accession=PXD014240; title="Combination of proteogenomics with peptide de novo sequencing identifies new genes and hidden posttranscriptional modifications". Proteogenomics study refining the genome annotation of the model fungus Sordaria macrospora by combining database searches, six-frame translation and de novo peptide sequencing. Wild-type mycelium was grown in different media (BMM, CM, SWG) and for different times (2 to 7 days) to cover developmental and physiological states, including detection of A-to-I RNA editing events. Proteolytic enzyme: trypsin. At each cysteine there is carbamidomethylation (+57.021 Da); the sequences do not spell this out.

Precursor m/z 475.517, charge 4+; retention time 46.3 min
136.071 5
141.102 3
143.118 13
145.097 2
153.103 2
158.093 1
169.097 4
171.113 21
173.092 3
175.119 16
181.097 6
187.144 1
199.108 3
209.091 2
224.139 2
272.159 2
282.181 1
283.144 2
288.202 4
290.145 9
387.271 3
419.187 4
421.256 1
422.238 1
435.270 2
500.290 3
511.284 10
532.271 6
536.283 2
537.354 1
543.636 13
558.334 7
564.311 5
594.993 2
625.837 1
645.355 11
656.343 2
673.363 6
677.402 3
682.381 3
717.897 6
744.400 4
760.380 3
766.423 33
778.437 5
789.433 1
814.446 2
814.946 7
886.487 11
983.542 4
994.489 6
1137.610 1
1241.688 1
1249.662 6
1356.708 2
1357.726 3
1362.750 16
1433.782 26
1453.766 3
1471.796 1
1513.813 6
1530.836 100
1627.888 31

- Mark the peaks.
  PA-CO internal 141.102, a2 143.118, AT-CO internal 145.097, b2-H2O 153.103, y1-NH3 158.093, PA internal 169.097, b2 171.113, AT internal 173.092, y1 175.119, TP-H2O internal 181.097, TP internal 199.108, b3 272.159, PAL internal 282.181, y2 290.145, y3 419.187, y4 532.271, y5 645.355, y11-NH3^2+ 673.363, y6 760.380, y14^2+ 814.446, y8 994.489, y10 1249.662, y11 1362.750, y12 1433.782, y13-NH3 1513.813, y13 1530.836, y14 1627.888

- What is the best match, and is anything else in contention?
  VATPPALVRPHDLLEDR
Est. probability: 0.99

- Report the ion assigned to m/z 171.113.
  The signal at m/z 171.113 is annotated b2: the first 2 residues (VA), charge 1+.

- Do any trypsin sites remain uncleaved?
  Missed sites: 0.

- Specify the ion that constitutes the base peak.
  m/z 1530.836, ion y13, the last 13 residues (PALVRPHDLLEDR), charge 1+.